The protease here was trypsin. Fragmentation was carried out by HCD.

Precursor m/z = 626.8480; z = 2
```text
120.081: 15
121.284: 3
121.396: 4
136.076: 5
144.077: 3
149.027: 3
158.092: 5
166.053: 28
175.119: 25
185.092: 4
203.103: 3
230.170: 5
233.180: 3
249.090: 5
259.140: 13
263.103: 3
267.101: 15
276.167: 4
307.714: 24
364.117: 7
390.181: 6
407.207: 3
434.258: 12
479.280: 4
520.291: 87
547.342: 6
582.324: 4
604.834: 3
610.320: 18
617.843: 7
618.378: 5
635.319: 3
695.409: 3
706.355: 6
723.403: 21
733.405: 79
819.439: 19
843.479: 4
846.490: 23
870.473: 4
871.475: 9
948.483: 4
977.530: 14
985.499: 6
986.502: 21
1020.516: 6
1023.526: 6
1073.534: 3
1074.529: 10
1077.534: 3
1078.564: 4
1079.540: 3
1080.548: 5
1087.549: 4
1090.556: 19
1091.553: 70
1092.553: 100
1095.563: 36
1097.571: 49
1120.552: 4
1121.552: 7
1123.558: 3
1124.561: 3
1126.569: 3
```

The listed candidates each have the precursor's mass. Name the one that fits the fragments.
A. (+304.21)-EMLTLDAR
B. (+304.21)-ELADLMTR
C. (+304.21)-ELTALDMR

B; (+304.21)-ELADLMTR.

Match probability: 99%
Assignments:
y4: 520.291
b4: 733.405
y1: 175.119
b5: 846.490
y7: 819.439
b6: 977.530
y2-NH3: 259.140
b1: 434.258
prec-H2O++: 617.843
y6: 706.355
y3-NH3: 390.181
b2: 547.342
b3: 618.378
y1-NH3: 158.092
y2: 276.167
y5: 635.319
y3: 407.207